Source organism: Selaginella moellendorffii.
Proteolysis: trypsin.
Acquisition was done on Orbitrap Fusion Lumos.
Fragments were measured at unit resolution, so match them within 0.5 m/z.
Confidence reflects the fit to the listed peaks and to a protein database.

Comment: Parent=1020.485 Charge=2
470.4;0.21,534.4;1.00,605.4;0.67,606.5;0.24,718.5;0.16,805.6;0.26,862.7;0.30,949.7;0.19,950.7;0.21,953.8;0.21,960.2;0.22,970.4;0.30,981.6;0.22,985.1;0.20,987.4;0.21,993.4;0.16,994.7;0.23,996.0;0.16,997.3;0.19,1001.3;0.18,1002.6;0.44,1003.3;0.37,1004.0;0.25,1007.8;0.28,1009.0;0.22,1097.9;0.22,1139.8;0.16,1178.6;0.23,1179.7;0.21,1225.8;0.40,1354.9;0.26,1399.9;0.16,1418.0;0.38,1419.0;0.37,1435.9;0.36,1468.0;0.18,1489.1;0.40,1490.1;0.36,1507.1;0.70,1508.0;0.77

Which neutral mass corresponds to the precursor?
Neutral mass: 2038.955 Da; formula: (m/z − 1.00728) × 2.

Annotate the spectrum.
534.4  y4
605.4  y5
606.5  y5 M+1
718.5  y6
805.6  y7
862.7  y8
949.7  y9
1178.6  b11
1179.7  b11 M+1
1225.8  y11
1354.9  y12
1435.9  b14
1468.0  y13
1507.1  b15
1508.0  b15 M+1

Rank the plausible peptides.
GVETSVLEEFSGSIAPM[+15.9949]DR
ID confidence: firm

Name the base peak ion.
Assignment for m/z 534.4: y4, i.e. the last 4 residues (PMDR), charge 1+.

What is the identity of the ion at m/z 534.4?
The peak at m/z 534.4 is assigned to y4, which represents the last 4 residues (PMDR), charge 1+.

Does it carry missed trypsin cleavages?
No, none.